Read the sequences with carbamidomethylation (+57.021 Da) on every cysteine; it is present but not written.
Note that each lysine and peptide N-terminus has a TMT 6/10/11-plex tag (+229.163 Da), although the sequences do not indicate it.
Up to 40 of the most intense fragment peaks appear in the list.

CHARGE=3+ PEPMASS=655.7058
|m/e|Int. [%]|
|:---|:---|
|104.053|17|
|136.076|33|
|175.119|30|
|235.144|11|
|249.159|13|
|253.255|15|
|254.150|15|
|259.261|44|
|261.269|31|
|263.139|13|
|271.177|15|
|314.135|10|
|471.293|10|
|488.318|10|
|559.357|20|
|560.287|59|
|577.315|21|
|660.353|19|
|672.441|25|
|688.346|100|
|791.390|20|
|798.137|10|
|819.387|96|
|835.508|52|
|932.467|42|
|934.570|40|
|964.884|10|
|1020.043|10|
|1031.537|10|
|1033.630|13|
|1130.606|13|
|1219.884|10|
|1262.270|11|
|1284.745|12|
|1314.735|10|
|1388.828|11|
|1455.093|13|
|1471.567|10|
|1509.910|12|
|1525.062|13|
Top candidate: TNDQMLVVYLASLIR - high
Modifications: only the fixed ones
Elemental formula: C85[13C]4H150N21[15N]O25S
Error: -0.6 ppm
Matched intensity: 70%
From protein: 26S proteasome regulatory subunit N8 (MGAL_10B046424, A0A8B6GN58)
Protein positions: 142-156
Taxon: Mytilus galloprovincialis
Stretches of unproven order: T1-D3, S12-I14
Matched peaks:
688.346	b4
819.387	b5
560.287	b3
835.508	y7
932.467	b6
934.570	y8
136.076	immonium Y
175.119	y1
672.441	y6
559.357	y5
791.390	a5
660.353	a4
104.053	immonium M
271.177	y2-NH3
1130.606	b8
263.139	internal VY
1033.630	y9
235.144	internal VY-CO
1031.537	b7
471.293	y4-NH3
488.318	y4

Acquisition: Sample: Mytilus galloprovincialis. Proteolytic enzyme: trypsin. Acquisition instrument: LTQ Orbitrap Elite.